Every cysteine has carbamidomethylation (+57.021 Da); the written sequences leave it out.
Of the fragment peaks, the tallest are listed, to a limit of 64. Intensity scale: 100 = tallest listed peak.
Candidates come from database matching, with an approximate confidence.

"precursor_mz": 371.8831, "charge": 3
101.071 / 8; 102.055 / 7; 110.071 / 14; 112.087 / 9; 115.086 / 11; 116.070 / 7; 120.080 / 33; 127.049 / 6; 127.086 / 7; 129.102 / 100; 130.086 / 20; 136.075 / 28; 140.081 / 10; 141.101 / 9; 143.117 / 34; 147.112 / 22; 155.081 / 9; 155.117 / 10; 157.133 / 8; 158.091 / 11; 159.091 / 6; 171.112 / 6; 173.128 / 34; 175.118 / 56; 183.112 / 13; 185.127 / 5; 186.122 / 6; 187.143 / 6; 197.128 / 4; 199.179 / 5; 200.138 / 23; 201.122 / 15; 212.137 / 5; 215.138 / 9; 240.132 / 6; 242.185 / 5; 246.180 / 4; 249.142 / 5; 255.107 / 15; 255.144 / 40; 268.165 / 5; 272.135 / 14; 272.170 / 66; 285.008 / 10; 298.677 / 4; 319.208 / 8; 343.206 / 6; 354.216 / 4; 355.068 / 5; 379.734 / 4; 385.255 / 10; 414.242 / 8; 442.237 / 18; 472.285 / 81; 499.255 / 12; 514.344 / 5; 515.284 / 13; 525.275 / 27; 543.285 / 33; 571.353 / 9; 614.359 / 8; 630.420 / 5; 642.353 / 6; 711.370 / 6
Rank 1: TGKQQVSPIR
Reliability: 95%
Molecular formula: C47H84N16O15 | Monoisotopic mass: 1112.6302 Da | Precursor error: -2.5 ppm | Intensity explained: 29% | Bonds covered: 5 of 9 | Observed mass: 1112.627 Da | Termini: one end was not made by the enzyme
Assigned peaks:
y4	472.285
y1	175.118
b5	543.285
b5-H2O	525.275
int GKQQ	442.237
y1-NH3	158.091
y3	385.255
immonium R-NH3	112.087
y5	571.353
a6	614.359
immonium Q	101.071
y7^2	414.242
b7-H2O	711.370
b6	642.353

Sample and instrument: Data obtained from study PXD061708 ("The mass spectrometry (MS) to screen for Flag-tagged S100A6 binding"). Sample species: Homo sapiens. The sample: strain: HEK-293T; material: cell lysate; treatment: anti-Flag pull-down of Flag-S100A6; genotype: overexpression of Flag-S100A6; extract: anti-Flag immunoprecipitate, SDS-PAGE gel band. Digestion enzyme: trypsin. The fragmentation method was HCD, and the measurements were made on Q Exactive.